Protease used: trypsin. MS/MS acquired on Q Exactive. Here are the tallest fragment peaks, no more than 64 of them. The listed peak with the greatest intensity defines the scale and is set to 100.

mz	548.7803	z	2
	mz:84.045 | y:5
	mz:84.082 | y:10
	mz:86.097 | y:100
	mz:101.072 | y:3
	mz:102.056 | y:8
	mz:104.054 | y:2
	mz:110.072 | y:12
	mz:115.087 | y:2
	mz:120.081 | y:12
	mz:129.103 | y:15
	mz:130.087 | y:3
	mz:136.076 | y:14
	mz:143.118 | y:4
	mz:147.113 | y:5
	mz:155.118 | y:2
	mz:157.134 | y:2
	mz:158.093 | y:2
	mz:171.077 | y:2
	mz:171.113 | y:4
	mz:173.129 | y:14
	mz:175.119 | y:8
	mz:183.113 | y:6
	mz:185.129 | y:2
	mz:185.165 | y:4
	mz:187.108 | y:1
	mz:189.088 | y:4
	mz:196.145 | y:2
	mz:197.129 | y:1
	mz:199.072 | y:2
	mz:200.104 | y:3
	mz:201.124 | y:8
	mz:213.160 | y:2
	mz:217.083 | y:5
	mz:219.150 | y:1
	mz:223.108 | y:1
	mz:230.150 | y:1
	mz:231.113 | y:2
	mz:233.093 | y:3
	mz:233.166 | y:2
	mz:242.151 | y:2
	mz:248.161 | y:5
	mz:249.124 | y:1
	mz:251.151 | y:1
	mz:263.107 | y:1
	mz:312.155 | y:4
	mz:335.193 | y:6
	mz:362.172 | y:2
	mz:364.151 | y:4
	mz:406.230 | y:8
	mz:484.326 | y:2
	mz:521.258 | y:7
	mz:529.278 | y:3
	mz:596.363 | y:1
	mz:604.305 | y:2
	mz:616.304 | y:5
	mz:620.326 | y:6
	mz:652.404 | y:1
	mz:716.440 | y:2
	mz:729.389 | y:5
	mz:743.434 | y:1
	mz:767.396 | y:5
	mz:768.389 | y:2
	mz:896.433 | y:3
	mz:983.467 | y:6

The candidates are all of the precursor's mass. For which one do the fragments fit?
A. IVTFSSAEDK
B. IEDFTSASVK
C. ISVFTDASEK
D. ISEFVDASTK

Answer: D
Matching b and y ions: 3 for A, 2 for B, 4 for C and 10 for D.

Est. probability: 99%
What each peak is:
  86.097 imm(L/I)
  129.103 y1-H2O
  173.129 a2
  120.081 imm(F)
  84.082 imm(K-NH3)
  102.056 imm(E)
  201.124 b2
  406.230 y4
  521.258 y5
  183.113 b2-H2O
  335.193 y3
  983.467 y9
  620.326 y6
  217.083 SE internal
  767.396 y7
  84.045 imm(E-H2O)
  147.113 y1
  248.161 y2
  189.088 ST internal
  364.151 SEF internal
  312.155 b3-H2O
  896.433 y8
  130.087 y1-NH3
  362.172 FVD internal
  199.072 SE-H2O internal
  171.077 ST-H2O internal
  230.150 y2-H2O